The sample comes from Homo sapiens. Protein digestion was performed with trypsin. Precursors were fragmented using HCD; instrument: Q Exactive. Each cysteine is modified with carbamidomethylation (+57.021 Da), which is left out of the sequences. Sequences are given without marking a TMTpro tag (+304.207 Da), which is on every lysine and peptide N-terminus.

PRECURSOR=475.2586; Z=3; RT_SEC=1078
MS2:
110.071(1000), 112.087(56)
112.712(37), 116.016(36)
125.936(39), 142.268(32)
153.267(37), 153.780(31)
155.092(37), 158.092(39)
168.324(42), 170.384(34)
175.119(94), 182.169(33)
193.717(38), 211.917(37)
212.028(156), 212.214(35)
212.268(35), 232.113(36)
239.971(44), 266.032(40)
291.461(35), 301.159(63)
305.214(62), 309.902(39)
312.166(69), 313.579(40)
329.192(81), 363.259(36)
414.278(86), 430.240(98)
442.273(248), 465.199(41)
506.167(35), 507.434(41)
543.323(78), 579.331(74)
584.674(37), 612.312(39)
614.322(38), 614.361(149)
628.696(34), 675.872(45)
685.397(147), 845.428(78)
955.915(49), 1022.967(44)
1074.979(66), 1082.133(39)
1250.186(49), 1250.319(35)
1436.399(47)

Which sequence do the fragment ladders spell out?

The precursor, m/z 475.2586 with charge state 3+, has neutral mass 1422.754 Da.

y-ion series, C-terminus onward, starting at 19.018 (water plus a proton):
y1 175.119: +156.101 = R
y3 329.192: +154.073 = tentatively G + P, order unknown
y4 430.240: +101.048 = T
y5 543.323: +113.083 = L/I
y6 614.361: +71.038 = A
y7 685.397: +71.036 = A
y8 845.428: +160.031 = C(+57.02)
Between the last y ion and the whole peptide (MH+): 578.33 = maybe H + H, after taking off the terminal +304.21

From the N-terminus, the b series, with one proton (1.007) as its origin:
b1 442.273: +441.266 = H with the terminal +304.21
b2 579.331: +137.058 = H

These singly charged ions give only part of the sequence: HHCAALT[gap 154.073]R. Each L may be isoleucine.

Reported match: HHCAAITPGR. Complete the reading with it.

PG weighs 154.074, for the gap of 154.073.
Calculated mass 1422.747 Da; observed 1422.754 Da.

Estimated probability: 0.99
Peak assignments: [(175.119, "y1"), (329.192, "y3"), (430.240, "y4"), (543.323, "y5"), (614.361, "y6"), (685.397, "y7"), (845.428, "y8"), (442.273, "b1"), (579.331, "b2"), (158.092, "y1-NH3"), (312.166, "y3-NH3"), (414.278, "a1"), (110.071, "immonium H"), (112.087, "immonium R-NH3"), (305.214, "cleaved tag")]